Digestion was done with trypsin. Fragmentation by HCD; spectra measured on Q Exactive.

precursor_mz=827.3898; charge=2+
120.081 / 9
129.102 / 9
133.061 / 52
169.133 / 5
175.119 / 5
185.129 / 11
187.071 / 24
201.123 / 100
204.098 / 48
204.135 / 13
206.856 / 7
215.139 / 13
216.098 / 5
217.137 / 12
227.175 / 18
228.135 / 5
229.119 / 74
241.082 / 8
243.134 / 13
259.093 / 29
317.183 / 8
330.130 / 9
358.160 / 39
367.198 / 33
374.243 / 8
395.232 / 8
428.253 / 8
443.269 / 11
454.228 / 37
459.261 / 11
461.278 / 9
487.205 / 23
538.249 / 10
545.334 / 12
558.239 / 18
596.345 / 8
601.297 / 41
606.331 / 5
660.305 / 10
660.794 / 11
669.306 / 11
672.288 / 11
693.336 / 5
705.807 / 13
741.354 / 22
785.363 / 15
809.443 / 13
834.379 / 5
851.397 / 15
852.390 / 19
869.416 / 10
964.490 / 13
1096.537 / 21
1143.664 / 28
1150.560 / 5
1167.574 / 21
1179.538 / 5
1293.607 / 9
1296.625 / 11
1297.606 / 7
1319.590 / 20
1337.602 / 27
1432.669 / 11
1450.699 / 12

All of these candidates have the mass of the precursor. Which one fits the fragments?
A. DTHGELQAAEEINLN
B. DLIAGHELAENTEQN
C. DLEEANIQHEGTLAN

C: DLEEANIQHEGTLAN. b and y ions with a match: 2 for A, 2 for B and 18 for C.

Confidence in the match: 99%
Identified fragments:
y1: 133.06
y2: 204.10
y3: 317.18
y7: 741.35
y8: 869.42
y10: 1096.54
y11: 1167.57
y12: 1296.63
b2: 229.12
b3: 358.16
b4: 487.21
b5: 558.24
b6: 672.29
b7: 785.36
b10: 1179.54
b12: 1337.60
b12 2+: 669.31
b13: 1450.70
y2-NH3: 187.07
y8-H2O: 851.40
y8-NH3: 852.39
y9-H2O: 964.49
y11-NH3: 1150.56
b12-H2O: 1319.59
b12-H2O 2+: 660.31
b12-NH3 2+: 660.79
b13-H2O: 1432.67
a2: 201.12
int LA: 185.13
int TL: 215.14
int NI: 228.14
int EE-H2O: 241.08
int LE: 243.13
int EE: 259.09
int EEA: 330.13